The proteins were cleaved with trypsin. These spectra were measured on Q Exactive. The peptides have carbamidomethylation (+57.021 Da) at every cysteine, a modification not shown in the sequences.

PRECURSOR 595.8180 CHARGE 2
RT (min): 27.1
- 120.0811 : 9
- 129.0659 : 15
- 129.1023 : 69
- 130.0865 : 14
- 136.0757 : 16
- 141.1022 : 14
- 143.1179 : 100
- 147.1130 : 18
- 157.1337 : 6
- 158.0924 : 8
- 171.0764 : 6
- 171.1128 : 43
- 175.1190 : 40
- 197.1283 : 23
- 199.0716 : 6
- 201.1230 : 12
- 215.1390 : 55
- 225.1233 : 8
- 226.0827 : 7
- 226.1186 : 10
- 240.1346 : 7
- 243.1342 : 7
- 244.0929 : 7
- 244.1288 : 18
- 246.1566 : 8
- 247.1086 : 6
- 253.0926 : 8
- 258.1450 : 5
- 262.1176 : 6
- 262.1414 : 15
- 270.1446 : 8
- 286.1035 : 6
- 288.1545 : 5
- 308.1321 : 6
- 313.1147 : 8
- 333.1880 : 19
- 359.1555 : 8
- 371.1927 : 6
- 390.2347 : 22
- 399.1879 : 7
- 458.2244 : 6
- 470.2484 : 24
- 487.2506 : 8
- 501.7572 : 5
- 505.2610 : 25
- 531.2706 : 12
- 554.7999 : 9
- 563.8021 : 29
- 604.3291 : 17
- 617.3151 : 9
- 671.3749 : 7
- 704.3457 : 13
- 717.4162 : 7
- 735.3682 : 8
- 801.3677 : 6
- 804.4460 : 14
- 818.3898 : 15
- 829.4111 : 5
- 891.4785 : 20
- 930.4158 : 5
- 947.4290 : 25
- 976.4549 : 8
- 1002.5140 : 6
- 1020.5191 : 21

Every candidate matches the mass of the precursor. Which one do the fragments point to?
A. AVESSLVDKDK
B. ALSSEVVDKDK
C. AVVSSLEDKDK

(A)
The b and y ion matches total 10 for A, 5 for B and 6 for C.

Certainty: 99%
Interpreted peaks: y1-H2O 129.1023, y1-NH3 130.0865, a2 143.1179, y1 147.1130, b2 171.1128, y2-H2O 244.1288, y2 262.1414, internal-SSL-H2O 270.1446, internal-SSL 288.1545, internal-DKD 359.1555, y3 390.2347, internal-VDKD 458.2244, y4-H2O 487.2506, y9-H2O++ 501.7572, y4 505.2610, y5 604.3291, y6 717.4162, y7 804.4460, y8 891.4785, y9-H2O 1002.5140, y9 1020.5191